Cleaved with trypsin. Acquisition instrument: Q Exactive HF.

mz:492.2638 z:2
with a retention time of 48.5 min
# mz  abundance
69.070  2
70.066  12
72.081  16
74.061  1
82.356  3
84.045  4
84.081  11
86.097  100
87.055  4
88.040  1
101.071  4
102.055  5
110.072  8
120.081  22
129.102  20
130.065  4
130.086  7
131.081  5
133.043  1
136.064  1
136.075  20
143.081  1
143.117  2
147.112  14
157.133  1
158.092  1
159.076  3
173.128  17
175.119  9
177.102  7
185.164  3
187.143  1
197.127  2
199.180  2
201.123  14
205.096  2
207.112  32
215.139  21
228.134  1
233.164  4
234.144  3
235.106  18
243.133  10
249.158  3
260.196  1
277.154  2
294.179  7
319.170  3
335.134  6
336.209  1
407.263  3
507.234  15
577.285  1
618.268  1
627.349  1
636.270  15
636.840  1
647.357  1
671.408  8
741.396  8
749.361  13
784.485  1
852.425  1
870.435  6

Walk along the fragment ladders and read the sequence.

Precursor neutral mass is 982.513 Da (m/z 492.2638, charge state 2+).

Beginning at water plus a proton (19.018), read the y ions from the C-terminus:
y1 147.112: +128.094 = K
y2 294.179: +147.067 = F
y3 407.263: +113.084 = L/I
y5 627.349: +220.086 = a gap (could be G + Y, in either order)
y6 741.396: +114.047 = N
y7 870.435: +129.039 = E
Step from the last y ion to MH+: 113.09 = L/I

Result: LEN[gap 220.086]LFK, incomplete where a mass is shown. I and L are not distinguished.

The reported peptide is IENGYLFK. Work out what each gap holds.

220.086 = GY (calculated 220.085)
Total: 982.512 Da calculated, 982.513 Da from the precursor.

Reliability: 99%
Ions assigned: y(1) at 147.112, y(2) at 294.179, y(3) at 407.263, y(5) at 627.349, y(6) at 741.396, y(7) at 870.435, b(2) at 243.133, y(1)-H2O at 129.102, y(1)-NH3 at 130.086, y(2)-NH3 at 277.154, y(7)-H2O at 852.425, a(2) at 215.139, int. NGY at 335.134, Imm-E-H2O at 84.045, Imm-K-NH3 at 84.081, Imm-L/I at 86.097, Imm-N at 87.055, Imm-E at 102.055, Imm-F at 120.081, Imm-Y at 136.075